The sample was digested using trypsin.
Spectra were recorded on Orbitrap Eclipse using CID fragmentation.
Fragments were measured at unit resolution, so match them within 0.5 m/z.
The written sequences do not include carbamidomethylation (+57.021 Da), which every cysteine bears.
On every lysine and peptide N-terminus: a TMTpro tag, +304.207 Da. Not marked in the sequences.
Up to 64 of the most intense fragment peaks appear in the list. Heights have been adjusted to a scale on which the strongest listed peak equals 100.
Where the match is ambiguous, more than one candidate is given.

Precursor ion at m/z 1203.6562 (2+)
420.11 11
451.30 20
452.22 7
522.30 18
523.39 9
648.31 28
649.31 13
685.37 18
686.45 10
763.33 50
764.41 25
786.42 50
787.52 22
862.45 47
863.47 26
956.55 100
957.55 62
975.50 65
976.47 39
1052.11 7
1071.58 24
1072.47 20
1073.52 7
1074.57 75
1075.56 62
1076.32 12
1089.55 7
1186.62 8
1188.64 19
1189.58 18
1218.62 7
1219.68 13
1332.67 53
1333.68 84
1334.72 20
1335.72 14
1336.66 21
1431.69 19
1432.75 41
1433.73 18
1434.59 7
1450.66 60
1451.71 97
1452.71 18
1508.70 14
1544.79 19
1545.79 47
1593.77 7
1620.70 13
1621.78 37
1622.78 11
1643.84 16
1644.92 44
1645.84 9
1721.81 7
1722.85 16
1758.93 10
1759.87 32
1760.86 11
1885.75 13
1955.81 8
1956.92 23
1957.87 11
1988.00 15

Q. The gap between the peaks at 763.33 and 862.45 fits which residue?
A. The match is valine (V): gap 99.12, residue mass 99.07.

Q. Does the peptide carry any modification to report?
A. No, there is none to report.

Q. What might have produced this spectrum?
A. DLDDVLVNFDGITYAK
Probability correct: 99%

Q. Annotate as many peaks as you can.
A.
| m/z | ion |
|---|---|
| 420.11 | b1 |
| 451.30 | y1 |
| 452.22 | y1 M+1 |
| 522.30 | y2 |
| 648.31 | b3 |
| 649.31 | b3 M+1 |
| 685.37 | y3 |
| 686.45 | y3 M+1 |
| 763.33 | b4 |
| 764.41 | b4 M+1 |
| 786.42 | y4 |
| 787.52 | y4 M+1 |
| 862.45 | b5 |
| 863.47 | b5 M+1 |
| 956.55 | y6 |
| 957.55 | y6 M+1 |
| 975.50 | b6 |
| 976.47 | b6 M+1 |
| 1071.58 | y7 |
| 1072.47 | y7 M+1 |
| 1074.57 | b7 |
| 1075.56 | b7 M+1 |
| 1188.64 | b8 |
| 1218.62 | y8 |
| 1332.67 | y9 |
| 1335.72 | b9 |
| 1431.69 | y10 |
| 1432.75 | b10-H2O |
| 1433.73 | b10-H2O M+1 |
| 1450.66 | b10 |
| 1544.79 | y11 |
| 1620.70 | b12 |
| 1643.84 | y12 |
| 1721.81 | b13 |
| 1758.93 | y13 |
| 1955.81 | b15 |

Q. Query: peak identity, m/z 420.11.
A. The m/z 420.11 peak is b1, meaning the first residue (D), charge 1+.

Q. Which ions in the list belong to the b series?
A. b1, b3, b4, b5, b6, b7, b8, b9, b10, b12, b13 and b15.

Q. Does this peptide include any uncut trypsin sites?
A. Missed cleavages: none.